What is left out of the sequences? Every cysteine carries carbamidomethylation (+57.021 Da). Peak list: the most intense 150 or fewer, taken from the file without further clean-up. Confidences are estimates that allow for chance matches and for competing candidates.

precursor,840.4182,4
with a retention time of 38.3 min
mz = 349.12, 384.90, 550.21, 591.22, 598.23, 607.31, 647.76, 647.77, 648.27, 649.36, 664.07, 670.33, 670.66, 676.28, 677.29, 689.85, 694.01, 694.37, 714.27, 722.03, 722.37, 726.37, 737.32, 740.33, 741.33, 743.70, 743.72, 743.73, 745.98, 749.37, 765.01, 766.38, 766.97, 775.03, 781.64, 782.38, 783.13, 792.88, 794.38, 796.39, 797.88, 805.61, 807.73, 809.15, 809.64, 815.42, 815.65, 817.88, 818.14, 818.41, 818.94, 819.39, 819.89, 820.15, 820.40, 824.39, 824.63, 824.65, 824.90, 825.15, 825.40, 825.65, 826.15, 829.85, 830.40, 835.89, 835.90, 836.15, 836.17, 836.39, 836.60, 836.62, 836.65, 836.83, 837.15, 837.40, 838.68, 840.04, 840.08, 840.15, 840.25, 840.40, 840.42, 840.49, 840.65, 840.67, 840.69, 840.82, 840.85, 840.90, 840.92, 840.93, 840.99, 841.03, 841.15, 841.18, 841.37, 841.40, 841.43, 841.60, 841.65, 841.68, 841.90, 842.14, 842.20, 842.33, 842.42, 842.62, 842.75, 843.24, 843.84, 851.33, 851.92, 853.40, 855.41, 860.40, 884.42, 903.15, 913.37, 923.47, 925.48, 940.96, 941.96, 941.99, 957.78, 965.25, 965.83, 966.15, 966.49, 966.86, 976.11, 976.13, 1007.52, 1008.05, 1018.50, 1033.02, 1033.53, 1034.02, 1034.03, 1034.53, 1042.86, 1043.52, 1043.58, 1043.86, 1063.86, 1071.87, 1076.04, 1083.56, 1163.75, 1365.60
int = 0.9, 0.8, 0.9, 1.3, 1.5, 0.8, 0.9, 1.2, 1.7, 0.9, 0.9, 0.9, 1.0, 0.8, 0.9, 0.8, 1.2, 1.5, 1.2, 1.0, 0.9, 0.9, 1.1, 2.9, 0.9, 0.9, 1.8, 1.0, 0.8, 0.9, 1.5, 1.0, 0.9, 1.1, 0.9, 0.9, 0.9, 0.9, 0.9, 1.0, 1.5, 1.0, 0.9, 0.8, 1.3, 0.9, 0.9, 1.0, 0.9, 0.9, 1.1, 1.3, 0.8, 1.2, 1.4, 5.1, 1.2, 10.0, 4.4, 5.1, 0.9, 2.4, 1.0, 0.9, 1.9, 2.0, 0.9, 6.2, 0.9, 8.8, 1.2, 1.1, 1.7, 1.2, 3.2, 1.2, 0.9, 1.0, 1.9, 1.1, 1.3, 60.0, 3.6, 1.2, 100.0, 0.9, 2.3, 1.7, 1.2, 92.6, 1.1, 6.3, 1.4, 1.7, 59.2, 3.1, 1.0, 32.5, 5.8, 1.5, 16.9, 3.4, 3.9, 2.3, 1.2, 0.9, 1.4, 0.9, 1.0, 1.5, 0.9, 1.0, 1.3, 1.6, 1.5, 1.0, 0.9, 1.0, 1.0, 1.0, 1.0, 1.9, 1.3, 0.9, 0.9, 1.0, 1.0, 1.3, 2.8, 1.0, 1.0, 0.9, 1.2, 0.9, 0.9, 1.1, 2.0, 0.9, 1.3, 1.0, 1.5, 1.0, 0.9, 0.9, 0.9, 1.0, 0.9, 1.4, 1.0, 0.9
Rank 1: M(+15.99)SGGDHLHSGTVVGKLEGEREVTLGFVDLM(+15.99)R (prob. 99%)
Mods: oxidation on M1 and oxidation on M30; Error: -0.3 ppm; Explained intensity: 3%; Backbone bonds with an ion: 8 of 30; Observed mass: 3357.644 Da; Residues whose order the peaks leave open: M1-G4, D5-L7, S9-K15, L16-T23, F26-V27, D28-R31
Labelled peaks:
| m/z | ion |
|---|---|
| 837.15 | y23^3+ |
| 740.33 | b15^2+ |
| 966.49 | y8 |
| 853.40 | y7 |
| 714.27 | b7 |
| 796.39 | y6 |
| 851.33 | b8 |
| 550.21 | y4 |
| 349.12 | b4 |

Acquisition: Sample species: Euglena gracilis. Recorded for this sample: strain: NIES-48; material: cells; treatment: aerobic; medium: nitrogen-free modified Cramer-Myers medium pH 3.5; extract: K-epsilon-GG ubiquitin remnant peptide enrichment; method: timsTOF HT, 60 min gradient, DDA. The enzyme used for digestion was trypsin. Low-resolution MS/MS; allow 0.5 m/z on fragment masses.